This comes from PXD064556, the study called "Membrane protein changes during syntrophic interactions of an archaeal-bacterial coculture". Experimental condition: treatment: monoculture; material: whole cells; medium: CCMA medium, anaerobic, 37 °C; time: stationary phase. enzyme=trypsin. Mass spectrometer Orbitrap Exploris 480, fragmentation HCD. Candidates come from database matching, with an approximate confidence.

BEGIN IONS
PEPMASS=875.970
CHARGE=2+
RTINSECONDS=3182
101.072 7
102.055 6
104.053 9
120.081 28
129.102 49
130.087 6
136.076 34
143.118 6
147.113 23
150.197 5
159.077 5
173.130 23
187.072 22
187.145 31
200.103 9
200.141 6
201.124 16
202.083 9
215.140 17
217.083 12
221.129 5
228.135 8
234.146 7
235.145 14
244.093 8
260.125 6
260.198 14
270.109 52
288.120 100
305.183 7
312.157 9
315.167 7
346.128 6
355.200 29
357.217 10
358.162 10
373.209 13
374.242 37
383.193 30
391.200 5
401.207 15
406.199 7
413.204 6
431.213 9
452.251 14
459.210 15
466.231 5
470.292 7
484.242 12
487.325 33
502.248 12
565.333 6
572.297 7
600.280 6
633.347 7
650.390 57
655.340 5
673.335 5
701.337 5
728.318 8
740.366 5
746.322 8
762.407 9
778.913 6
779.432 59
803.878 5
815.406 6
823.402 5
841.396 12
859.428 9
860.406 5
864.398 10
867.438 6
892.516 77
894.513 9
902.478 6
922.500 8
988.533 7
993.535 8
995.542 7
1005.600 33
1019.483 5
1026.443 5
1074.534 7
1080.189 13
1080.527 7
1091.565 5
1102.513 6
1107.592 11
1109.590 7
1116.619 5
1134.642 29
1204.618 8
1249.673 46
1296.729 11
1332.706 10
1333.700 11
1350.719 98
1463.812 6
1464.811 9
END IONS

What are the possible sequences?
ADTITDELLEYLNLK (good)

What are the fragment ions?
288.120 -> b3; 1350.719 -> y11; 892.516 -> y7; 779.432 -> y6; 650.390 -> y5; 270.109 -> b3-H2O; 129.102 -> y1-H2O; 1249.673 -> y10; 374.242 -> y3; 136.076 -> immonium Y; 1005.600 -> y8; 487.325 -> y4; 187.145 -> internal-TI-CO; 383.193 -> b4-H2O; 1134.642 -> y9; 147.113 -> y1; 187.072 -> b2; 215.140 -> internal-TI; 401.207 -> b4; 459.210 -> internal-ITDE; 260.198 -> y2; 373.209 -> a4; 217.083 -> internal-DT; 502.248 -> b5; 484.242 -> b5-H2O; 841.396 -> b8-H2O; 1333.700 -> y11-NH3; 358.162 -> internal-DEL; 1332.706 -> y11-H2O; 357.217 -> y3-NH3; 1464.811 -> y12 M+1; 431.213 -> internal-DTIT; 762.407 -> y6-NH3; 728.318 -> b7-H2O; 746.322 -> b7; 228.135 -> internal-LN; 406.199 -> internal-LEY; 102.055 -> immonium E; 346.128 -> internal-TDE; 130.087 -> y1-NH3; 260.125 -> a3; 1463.812 -> y12; 200.141 -> internal-LN-CO; 391.200 -> internal-YLN; 159.077 -> a2

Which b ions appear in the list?
b2, b3, b4, b5 and b7.

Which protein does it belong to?
Radical SAM core domain-containing protein (MMP1123, Q6LY68, Methanococcus maripaludis), residues 251 to 265.